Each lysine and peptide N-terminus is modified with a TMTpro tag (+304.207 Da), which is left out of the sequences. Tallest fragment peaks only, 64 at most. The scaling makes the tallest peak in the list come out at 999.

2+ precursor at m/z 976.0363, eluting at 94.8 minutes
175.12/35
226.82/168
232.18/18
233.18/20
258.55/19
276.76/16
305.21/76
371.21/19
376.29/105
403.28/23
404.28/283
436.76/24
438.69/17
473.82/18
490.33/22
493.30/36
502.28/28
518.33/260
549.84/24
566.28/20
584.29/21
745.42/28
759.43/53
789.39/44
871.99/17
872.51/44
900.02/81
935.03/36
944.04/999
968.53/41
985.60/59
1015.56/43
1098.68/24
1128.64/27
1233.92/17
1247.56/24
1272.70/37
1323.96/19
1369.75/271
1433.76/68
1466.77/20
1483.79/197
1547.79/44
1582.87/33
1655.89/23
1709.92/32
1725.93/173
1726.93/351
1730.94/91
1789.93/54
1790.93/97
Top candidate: VNPGSIILSAEMM[+15.9949]LR [55%]; or VNPGSIILSAEM[+15.9949]MLR [45%]
Too few site-determining ions to place the modification firmly.
Neutral mass: 1950.058 Da
Assignments, taking the likeliest candidate: p-CH4SO 2+ at 944.04 | b1 at 404.28 | y13-CH4SO at 1369.75 | b2 at 518.33 | y14-CH4SO at 1483.79 | a1 at 376.29 | whole tag at 305.21 | y13 at 1433.76 | b7 at 985.60 | b5 at 759.43 | b6 at 872.51 | y7-CH4SO at 789.39 | y14 at 1547.79 | y9-CH4SO at 1015.56 | y12-CH4SO at 1272.70 | y1 at 175.12 | y4-CH4SO at 502.28 | y10-CH4SO at 1128.64 | b8 at 1098.68 | a2 at 490.33 | y4 at 566.28

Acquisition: Protease: trypsin. MS/MS acquired on Orbitrap Fusion Lumos.